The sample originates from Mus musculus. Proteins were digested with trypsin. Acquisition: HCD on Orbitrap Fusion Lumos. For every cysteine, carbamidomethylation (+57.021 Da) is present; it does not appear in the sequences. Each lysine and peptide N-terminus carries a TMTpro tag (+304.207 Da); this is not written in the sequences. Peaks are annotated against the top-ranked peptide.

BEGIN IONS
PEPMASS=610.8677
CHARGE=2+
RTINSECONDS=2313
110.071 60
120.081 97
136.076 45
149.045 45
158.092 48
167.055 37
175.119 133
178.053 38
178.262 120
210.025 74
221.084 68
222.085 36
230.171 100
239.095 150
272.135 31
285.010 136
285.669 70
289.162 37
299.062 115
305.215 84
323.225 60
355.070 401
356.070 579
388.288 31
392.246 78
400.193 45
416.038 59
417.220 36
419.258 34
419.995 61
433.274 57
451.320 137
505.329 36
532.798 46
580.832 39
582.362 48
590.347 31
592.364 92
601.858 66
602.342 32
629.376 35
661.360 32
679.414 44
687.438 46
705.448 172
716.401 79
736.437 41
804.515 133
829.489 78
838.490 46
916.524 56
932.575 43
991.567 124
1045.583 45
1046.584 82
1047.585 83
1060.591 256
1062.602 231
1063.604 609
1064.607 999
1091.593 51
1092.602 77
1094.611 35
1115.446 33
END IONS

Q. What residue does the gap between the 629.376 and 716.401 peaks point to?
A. Gap of 87.025 observed, consistent with residue mass 87.032 for serine (S).

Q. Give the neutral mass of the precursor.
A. 1219.721 Da; that is (m/z − 1.00728) times 2.

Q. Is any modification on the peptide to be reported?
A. No, none to report.

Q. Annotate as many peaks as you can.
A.
* 705.448 = b4
* 804.515 = b5
* 175.119 = y1
* 592.364 = b3
* 305.215 = intact tag
* 716.401 = y7
* 392.246 = b1
* 829.489 = y8
* 601.858 = parent-H2O++
* 158.092 = y1-NH3
* 687.438 = b4-H2O
* 400.193 = y4-NH3
* 932.575 = b6
* 289.162 = y3
* 505.329 = b2
* 417.220 = y4
* 629.376 = y6
* 272.135 = y3-NH3

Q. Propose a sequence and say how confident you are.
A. SISLVQGGR - very strong, 99%

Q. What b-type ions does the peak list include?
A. b1, b2, b3, b4, b5 and b6.